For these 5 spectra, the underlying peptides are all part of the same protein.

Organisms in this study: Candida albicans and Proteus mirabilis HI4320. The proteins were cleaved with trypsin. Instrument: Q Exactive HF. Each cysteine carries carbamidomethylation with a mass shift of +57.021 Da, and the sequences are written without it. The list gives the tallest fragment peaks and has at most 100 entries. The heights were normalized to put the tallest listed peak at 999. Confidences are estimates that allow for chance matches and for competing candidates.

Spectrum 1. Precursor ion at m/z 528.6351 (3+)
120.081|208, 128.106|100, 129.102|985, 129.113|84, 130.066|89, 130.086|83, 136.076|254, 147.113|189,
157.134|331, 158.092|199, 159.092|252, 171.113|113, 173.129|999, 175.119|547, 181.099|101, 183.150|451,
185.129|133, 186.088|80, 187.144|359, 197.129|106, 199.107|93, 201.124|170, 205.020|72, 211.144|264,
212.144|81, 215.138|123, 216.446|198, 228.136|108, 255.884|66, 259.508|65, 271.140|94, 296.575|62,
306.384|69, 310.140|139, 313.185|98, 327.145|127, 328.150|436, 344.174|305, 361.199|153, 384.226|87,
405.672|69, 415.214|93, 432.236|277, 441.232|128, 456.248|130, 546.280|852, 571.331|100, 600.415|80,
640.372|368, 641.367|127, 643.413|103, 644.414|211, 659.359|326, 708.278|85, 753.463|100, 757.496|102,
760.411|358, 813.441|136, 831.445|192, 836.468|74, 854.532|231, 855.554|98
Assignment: ALKPTEIATINAWR (99%)
Annotation:
129.113	Imm-R
157.134	a2
158.092	y1-NH3
159.092	Imm-W
175.119	y1
185.129	b2
197.129	b4-NH3++
310.140	int PTE-H2O
328.150	int PTE
344.174	y2-NH3
361.199	y2
415.214	y3-NH3
432.236	y3
441.232	int PTEI
456.248	int KPTE
546.280	y4
640.372	b6
659.359	y5
760.411	y6
813.441	y7-H2O
831.445	y7

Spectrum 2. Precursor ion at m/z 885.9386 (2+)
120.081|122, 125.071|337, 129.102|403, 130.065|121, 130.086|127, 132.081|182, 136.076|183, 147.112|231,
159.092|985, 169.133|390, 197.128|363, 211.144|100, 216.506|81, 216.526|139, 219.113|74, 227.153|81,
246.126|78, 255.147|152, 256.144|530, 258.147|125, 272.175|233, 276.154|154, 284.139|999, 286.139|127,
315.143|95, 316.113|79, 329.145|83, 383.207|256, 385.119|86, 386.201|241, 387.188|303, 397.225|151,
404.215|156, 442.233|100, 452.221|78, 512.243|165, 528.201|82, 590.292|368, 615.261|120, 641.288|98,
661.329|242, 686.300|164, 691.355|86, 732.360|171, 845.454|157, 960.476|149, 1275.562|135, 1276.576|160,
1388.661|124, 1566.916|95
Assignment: VPWIDEADLAAWQEK (99%)
Annotation:
129.102	y1-H2O
130.086	y1-NH3
147.112	y1
159.092	Imm-W
169.133	a2
197.128	b2
256.144	int PW-CO
258.147	y2-H2O
276.154	y2
284.139	int PW
315.143	int WQ
316.113	int DEA
383.207	b3
386.201	y3-H2O
387.188	y3-NH3
397.225	int PWI
404.215	y3
590.292	y4
641.288	int PWIDE
661.329	y5
732.360	y6
845.454	y7
960.476	y8
1388.661	y12

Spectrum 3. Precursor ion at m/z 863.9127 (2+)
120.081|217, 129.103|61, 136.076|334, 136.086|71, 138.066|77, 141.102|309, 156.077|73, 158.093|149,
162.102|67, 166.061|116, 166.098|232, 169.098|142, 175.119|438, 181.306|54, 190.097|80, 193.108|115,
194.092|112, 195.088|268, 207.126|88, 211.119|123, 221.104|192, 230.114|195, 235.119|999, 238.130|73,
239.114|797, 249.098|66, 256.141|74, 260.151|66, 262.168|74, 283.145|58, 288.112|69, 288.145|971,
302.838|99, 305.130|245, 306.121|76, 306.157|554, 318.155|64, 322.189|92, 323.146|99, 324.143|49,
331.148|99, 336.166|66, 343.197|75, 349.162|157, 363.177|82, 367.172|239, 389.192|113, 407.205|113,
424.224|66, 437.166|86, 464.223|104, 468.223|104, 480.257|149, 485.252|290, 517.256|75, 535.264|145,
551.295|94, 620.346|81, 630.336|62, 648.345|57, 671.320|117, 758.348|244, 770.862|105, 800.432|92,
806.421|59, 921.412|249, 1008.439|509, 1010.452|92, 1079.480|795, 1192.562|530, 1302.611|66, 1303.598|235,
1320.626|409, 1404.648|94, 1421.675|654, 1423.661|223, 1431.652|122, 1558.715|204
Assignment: APHTQLASYSGEYFR (99%)
Annotation:
120.081	Imm-F
136.076	Imm-Y
141.102	a2
158.093	y1-NH3
169.098	b2
175.119	y1
207.126	int PH-CO
211.119	int HT-CO
221.104	int HT-H2O
230.114	int TQ
235.119	int PH
239.114	int HT
288.145	b3-H2O
306.157	b3
318.155	int PHT-H2O
322.189	y2
336.166	int PHT
343.197	int TQL
349.162	int HTQ-H2O
367.172	int HTQ
389.192	b4-H2O
407.205	b4
437.166	int YSGE
464.223	int PHTQ
468.223	y3-NH3
480.257	int HTQL
485.252	y3
517.256	b5-H2O
535.264	b5
630.336	b6-H2O
648.345	b6
671.320	y5
758.348	y6
770.862	y13-H2O++
806.421	b8
921.412	y7
1008.439	y8
1079.480	y9
1192.562	y10
1302.611	y11-H2O
1303.598	y11-NH3
1320.626	y11
1404.648	y12-NH3
1421.675	y12

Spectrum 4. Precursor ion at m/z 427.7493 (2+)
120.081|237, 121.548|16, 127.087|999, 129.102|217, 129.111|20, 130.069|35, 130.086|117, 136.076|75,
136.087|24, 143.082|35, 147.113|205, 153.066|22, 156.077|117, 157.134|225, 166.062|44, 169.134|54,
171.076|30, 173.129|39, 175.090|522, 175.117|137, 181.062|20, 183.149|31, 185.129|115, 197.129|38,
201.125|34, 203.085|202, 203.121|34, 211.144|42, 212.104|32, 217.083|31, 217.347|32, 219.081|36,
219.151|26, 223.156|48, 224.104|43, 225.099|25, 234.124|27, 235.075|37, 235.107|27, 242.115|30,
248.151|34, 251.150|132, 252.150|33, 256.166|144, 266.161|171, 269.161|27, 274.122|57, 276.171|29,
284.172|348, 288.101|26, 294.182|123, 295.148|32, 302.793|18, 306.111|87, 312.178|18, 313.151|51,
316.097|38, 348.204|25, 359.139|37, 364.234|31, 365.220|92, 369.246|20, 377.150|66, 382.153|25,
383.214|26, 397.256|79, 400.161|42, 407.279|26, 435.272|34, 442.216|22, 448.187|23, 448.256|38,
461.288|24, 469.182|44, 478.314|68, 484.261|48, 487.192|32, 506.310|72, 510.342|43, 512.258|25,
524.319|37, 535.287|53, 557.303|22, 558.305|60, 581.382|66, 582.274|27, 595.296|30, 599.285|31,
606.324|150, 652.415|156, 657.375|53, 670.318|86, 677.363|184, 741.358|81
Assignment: AMAALLHK (99%)
Annotation:
129.102	y1-H2O
130.086	y1-NH3
147.113	y1
175.090	a2
203.085	b2
266.161	y2-H2O
274.122	b3
284.172	y2
364.234	int LLH
397.256	y3
435.272	int ALLH
510.342	y4
581.382	y5
652.415	y6
Probable second peptide in the scan: IAASM[Oxidation]AFK, 2+, precursor 427.73. Ions: b2 185.129, b3 256.166, y2 294.182, y3 365.220, y4 512.258, y5 599.285, y7 741.358

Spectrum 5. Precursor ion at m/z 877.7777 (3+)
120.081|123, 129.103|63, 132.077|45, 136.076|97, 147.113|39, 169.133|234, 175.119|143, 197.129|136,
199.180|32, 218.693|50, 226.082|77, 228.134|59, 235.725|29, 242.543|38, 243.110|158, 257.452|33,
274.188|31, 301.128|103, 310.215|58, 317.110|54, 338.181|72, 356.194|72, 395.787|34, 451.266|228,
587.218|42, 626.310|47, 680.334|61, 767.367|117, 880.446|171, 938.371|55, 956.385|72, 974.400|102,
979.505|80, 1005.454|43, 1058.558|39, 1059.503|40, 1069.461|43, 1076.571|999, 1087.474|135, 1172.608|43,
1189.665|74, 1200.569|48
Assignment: STGM[Oxidation]GHANTTLINQLPVLSNDIYR (99%)
Annotation:
136.076	Imm-Y
169.133	int PV-CO
175.119	y1
197.129	int PV
228.134	int IN
243.110	int NQ
310.215	int LPV
317.110	int SND
338.181	y2
356.194	int INQ
451.266	y3
587.218	b6
626.310	int PVLSND
680.334	y5
767.367	y6
880.446	y7
956.385	b10-H2O
974.400	b10
979.505	y8
1058.558	y9-H2O
1069.461	b11-H2O
1076.571	y9
1087.474	b11
1172.608	y10-NH3
1189.665	y10
1200.569	b12

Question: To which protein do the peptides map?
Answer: site-specific DNA-methyltransferase (adenine-specific) (PMI2479, B4EWU6, Proteus mirabilis).